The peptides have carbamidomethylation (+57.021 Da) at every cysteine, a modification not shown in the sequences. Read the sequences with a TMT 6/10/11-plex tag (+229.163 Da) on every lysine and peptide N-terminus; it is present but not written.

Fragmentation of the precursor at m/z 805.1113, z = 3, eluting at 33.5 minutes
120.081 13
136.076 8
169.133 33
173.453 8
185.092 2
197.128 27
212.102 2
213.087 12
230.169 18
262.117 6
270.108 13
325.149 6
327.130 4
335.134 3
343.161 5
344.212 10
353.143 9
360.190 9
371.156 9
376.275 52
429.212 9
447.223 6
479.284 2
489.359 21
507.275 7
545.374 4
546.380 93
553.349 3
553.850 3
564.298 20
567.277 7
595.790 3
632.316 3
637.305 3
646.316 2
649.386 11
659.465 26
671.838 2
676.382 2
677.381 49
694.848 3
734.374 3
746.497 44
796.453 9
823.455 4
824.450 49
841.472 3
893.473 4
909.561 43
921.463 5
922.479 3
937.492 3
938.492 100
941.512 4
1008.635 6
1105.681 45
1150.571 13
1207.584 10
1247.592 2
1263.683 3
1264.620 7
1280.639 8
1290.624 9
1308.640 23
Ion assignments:
| m/z | ion |
|---|---|
| 376.275 | y1 +K |
| 489.359 | y2 +I |
| 546.380 | y3 +G |
| 659.465 | y4 +L |
| 746.497 | y5 +S |
| 909.561 | y6 +Y |
| 1008.635 | y7 +V |
| 1105.681 | y8 +P |
| 553.349 | y8++ |
| 344.212 | b1 +N |
| 507.275 | b2 +Y |
| 564.298 | b3 +G |
| 677.381 | b4 +L |
| 824.450 | b5 +F |
| 938.492 | b6 +N |
| 1150.571 | b8 +PD |
| 1207.584 | b9 +G |
| 1308.640 | b10 +T |
| 921.463 | b6-NH3 |
| 1290.624 | b10-H2O |
| 479.284 | a2 |
| 649.386 | a4 |
| 796.453 | a5 |
| 1280.639 | a10 |
| 169.133 | int PV-CO |
| 185.092 | int PD-CO |
| 197.128 | int PV |
| 212.102 | int NP |
| 213.087 | int PD |
| 262.117 | int FN |
| 270.108 | int PDG |
| 327.130 | int NPD |
| 360.190 | int PVY |
| 371.156 | int PDGT |
| 447.223 | int PVYS |
| 567.277 | int PDGTPV |
| 120.081 | F immonium |
| 136.076 | Y immonium |
| 230.169 | whole tag |
| 553.850 | y8++ isotope |
Hits:
1. NYGLFNPDGTPVYSLGIK, 0.99
Modified residues: only the fixed ones
Calculated monoisotopic mass: 2412.3095 Da
Intensity explained: 89%
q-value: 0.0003
Neutral mass: 2412.312 Da

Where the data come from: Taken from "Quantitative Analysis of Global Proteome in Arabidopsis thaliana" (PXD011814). Organism of origin: Arabidopsis thaliana. Conditions of this sample: material: seedling. Digest: trypsin. The spectra come from Q Exactive, and fragmentation was by HCD.